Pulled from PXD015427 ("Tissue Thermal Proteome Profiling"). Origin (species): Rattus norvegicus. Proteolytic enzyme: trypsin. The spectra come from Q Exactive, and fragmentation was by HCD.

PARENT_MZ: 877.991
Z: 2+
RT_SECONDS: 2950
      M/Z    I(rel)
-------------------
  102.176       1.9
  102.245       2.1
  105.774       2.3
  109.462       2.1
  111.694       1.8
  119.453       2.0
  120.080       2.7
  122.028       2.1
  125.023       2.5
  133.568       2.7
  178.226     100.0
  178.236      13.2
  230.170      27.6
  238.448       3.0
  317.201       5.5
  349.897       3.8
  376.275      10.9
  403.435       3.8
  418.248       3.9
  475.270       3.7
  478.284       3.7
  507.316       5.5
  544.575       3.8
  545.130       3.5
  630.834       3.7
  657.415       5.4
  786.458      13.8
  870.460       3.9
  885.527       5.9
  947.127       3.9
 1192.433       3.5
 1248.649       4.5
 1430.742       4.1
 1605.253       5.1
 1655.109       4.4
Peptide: [TMT6plex]-STGPITVAEYMK[TMT6plex] 99%
Calculated mass: 1753.9690 Da | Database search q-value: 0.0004 | Measured neutral mass: 1753.967 Da | Order not fixed by the main ion series: P4-T6, A8-Y10
Ion assignments:
230.170  cleaved tag
317.201  b1
376.275  y1
418.248  b2
475.270  b3
507.316  y2
786.458  b6
870.460  y5
885.527  b7